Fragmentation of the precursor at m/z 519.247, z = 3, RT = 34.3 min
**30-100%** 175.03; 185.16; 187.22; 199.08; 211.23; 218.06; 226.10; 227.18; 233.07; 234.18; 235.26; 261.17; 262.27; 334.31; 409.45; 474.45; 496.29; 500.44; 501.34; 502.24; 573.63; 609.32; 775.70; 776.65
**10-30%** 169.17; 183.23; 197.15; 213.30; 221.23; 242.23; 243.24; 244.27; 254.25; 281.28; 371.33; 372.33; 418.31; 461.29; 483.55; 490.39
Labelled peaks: 175.03 is y(1), 242.23 is b(3)-H2O, 409.45 is y(3) or b(8) 2+, 474.45 is b(9) 2+, 490.39 is b(5), 496.29 is y(4), 609.32 is y(5)
Putative peptide: TSATEIQSELSSM(ox)R
ID confidence: 90%
Modified residues: oxidation on M13; Molecular formula: C61H106N18O27S; Monoisotopic mass: 1554.7196 Da; Explained intensity: 19%; Cleavages seen: 4 of 13; Source protein: Sperm acrosome membrane-associated protein 1 (Spaca1, Q9DA48); Species: Mus musculus; Order not shown by the fragments: T1-E5, I6-E9, S11-M13

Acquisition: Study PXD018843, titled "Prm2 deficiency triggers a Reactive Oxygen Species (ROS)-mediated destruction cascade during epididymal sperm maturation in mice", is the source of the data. Sample species: Mus musculus. Peptides were produced with trypsin as the protease. Fragmentation was carried out by CID, with LTQ Orbitrap Elite as the instrument. Low-resolution MS/MS; allow 0.5 m/z on fragment masses.